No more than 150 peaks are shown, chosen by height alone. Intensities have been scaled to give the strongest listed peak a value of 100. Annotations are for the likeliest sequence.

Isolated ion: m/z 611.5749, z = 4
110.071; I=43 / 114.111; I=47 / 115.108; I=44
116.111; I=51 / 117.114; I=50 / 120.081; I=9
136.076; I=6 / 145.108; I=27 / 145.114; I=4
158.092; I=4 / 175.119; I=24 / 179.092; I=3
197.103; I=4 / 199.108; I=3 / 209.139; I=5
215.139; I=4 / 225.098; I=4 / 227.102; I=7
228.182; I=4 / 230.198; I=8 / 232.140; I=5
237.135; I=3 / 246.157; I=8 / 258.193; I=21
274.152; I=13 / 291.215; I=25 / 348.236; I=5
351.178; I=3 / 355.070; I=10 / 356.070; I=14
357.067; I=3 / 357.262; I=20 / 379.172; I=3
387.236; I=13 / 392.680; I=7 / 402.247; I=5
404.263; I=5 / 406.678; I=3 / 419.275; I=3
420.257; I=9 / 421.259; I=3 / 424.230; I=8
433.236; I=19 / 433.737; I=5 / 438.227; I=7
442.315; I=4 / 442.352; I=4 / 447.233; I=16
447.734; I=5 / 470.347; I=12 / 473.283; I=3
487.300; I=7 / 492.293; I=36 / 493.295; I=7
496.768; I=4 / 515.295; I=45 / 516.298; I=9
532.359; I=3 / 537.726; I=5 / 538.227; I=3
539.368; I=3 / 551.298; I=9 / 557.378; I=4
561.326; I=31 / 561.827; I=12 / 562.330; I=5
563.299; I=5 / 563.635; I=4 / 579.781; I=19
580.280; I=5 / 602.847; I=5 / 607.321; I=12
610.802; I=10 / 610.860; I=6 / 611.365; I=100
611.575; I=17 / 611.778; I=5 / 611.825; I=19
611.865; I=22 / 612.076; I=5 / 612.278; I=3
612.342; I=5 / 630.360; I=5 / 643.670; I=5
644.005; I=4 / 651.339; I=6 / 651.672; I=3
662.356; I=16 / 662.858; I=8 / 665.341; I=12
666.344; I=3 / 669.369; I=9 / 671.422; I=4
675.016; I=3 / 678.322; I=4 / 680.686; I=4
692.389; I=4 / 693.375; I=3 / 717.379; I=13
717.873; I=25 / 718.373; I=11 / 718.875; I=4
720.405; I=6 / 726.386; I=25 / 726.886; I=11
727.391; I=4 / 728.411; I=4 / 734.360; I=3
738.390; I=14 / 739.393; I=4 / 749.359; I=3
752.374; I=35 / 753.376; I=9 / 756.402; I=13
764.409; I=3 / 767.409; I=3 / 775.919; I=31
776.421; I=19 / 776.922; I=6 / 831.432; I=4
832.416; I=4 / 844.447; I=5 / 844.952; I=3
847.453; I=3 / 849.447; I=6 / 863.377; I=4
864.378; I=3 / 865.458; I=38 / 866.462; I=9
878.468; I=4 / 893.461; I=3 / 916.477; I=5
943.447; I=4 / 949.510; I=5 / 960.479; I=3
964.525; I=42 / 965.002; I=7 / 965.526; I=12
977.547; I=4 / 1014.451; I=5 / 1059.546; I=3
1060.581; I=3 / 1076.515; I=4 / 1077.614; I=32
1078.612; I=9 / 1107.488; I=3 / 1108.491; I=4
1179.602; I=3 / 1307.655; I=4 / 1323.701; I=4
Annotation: tag reporter (116.111); tag reporter (117.114); tag reporter (114.111); b3 (515.295); tag reporter (115.108); H immonium (110.071); y4 (492.293); y8^2+ (561.326); y12^2+ (775.919); cleaved tag (145.108); y11^2+ (726.386); y11-NH3^2+ (717.873); y1 (175.119); y12^2+ 13C (776.421); parent^4+ 13C (611.825); parent^4+ (611.575); b7^2+ (447.233); y10^2+ (662.356); b6-H2O (738.390); b1 (274.152); y11-H2O^2+ (717.379); b2 (387.236); b6 (756.402); y8^2+ 13C (561.827); y5 (607.321); y11-NH3^2+ 13C (718.373); y11^2+ 13C (726.886); b5 (669.369); F immonium (120.081); b3 13C (516.298); y10^2+ 13C (662.858); a1 (246.157); b7-H2O^2+ (438.227); y16^2+ (965.002); y4 13C (493.295); a3 (487.300); y7 (849.447); y6 (720.405); y12^2+ 13C2 (776.922); b15^3+ (651.339); parent^4+ 13C2 (612.076); b7^2+ 13C (447.734); y13^2+ (844.447); int(K[+144.1021]E) (402.247); y8^2+ 13C2 (562.330); y16^3+ (643.670); y13^3+ (563.299); int(HV-CO) (209.139); int(DK[+144.1021]EI) (630.360); y15^2+ (916.477); y16^3+ 13C (644.005); y1-NH3 (158.092); int(SH) (225.098); int(SH-CO) (197.103); y11-NH3^2+ 13C2 (718.875); b6-H2O 13C (739.393); y11^2+ 13C2 (727.391); y10 (1323.701); a6 (728.411); y7-NH3 (832.416); y7-H2O (831.432); y13^3+ 13C (563.635); b8^2+ (496.768); int(PGSH) (379.172); b7 (893.461); b15^3+ 13C (651.672); b16^3+ (675.016); int(HV) (237.135); y13^2+ 13C (844.952); y12-NH3^2+ (767.409)
Top candidate: [+144.1021]-ELQPGSHVQSDK[+144.1021]EIDAFVR [0.99]
Elemental formula: C101[13C]6H171N29[15N]2O34
Monoisotopic mass: 2442.2747 Da
Precursor mass error: -1.7 ppm
Share of listed intensity explained: 55%
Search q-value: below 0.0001
From protein: Choline dehydrogenase, mitochondrial (Chdh, Q8BJ64)
Residues: 487-505
Stretches of unproven order: S10-D11, F17-V18

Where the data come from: The material is from Mus musculus. Experimental condition: material: sperm; itraq mix: Cmtm4 knockout and wild type. The digest was prepared with trypsin. The spectra were recorded on Q Exactive.